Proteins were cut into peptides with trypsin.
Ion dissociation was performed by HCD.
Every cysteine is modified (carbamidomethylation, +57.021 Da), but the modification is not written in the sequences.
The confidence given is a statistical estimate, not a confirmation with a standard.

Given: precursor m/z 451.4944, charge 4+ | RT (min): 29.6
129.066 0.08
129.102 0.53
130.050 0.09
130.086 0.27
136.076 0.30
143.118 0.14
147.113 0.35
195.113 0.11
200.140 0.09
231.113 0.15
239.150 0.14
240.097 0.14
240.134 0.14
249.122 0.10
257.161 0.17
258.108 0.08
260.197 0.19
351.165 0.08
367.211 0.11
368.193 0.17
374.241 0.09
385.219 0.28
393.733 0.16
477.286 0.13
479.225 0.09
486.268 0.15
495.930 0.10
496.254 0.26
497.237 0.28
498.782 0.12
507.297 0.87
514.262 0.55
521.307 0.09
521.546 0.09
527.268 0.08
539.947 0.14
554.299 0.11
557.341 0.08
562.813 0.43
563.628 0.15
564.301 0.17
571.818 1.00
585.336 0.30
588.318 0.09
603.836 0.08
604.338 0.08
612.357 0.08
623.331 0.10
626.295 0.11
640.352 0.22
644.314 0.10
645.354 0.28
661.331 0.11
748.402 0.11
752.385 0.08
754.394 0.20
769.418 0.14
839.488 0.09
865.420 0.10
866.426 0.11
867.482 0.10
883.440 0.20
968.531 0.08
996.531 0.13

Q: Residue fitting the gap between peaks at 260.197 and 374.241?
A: Delta = 114.044; match: asparagine (N) (residue mass 114.043).

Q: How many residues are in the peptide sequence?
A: 14 residues.

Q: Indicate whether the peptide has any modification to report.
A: None to report.

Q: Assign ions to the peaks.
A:
y(1) +K 147.113
y(2) +L 260.197
y(3) +N 374.241
y(6)^2 +RQQ 393.733
y(8)^2 +NI 507.297
y(9)^2 +E 571.818
y(10)^2 +F 645.354
b(2) +KQ 257.161
b(3) +Q 385.219
b(4) +E 514.262
b(5) +F 661.331
y(1)-18 129.102
y(1)-17 130.086
y(8)-17^2 498.782
y(9)-18^2 562.813
b(2)-18 239.150
b(2)-17 240.134
b(3)-18 367.211
b(3)-17 368.193
b(4)-18 496.254
b(4)-17 497.237
b(4)-17^2 249.122
a(4) 486.268
QE-18 internal 240.097
QE internal 258.108
RQQN internal 527.268

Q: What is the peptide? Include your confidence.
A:
1. KQQEFENIRQQNLK [99%]

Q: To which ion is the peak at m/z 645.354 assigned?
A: m/z 645.354 corresponds to y(10)^2, i.e. the last 10 residues (FENIRQQNLK), charge 2+.

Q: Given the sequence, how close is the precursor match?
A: +2.8 ppm, based on a calculated m/z of 451.4932.

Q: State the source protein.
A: DNA endonuclease RBBP8 (RBBP8, Q99708), residues 102 to 115.